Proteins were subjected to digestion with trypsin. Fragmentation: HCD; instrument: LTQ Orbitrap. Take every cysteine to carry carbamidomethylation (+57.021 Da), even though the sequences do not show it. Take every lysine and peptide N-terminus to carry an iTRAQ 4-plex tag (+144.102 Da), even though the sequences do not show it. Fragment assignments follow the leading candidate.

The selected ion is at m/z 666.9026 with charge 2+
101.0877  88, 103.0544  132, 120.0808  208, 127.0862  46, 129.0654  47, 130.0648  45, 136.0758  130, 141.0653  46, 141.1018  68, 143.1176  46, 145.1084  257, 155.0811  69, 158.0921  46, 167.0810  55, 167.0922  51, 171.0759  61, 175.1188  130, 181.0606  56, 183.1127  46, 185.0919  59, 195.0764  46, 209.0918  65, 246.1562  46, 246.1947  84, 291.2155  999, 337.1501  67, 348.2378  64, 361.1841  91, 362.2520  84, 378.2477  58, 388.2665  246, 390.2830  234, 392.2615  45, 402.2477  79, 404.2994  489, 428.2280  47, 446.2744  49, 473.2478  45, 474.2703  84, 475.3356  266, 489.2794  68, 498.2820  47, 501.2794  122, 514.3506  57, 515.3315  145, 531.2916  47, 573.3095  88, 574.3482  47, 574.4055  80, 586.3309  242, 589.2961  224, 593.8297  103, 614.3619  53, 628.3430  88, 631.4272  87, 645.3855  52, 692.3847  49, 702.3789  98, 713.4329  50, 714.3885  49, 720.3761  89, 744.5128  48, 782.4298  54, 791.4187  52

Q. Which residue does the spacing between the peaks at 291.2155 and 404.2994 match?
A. The step is 113.0839; leucine or isoleucine (L/I) has residue mass 113.0841 and matches it.

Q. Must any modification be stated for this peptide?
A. Negative.

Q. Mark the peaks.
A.
291.2155 → y1
404.2994 → y2
631.4272 → y4
744.5128 → y5
361.1841 → b2
474.2703 → b3
589.2961 → b4
702.3789 → b5
514.3506 → y3-H2O
515.3315 → y3-NH3
446.2744 → a3
145.1084 → intact tag

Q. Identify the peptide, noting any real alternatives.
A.
1) SEIDLVQIK [99%]

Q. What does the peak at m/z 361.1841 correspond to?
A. The ion at m/z 361.1841 is b2, corresponding to the first 2 residues (SE), charge 1+.

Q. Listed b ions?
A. b2, b3, b4 and b5.

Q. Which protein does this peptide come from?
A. Annexin A7 (ANXA7, P20073), residues 447 to 455.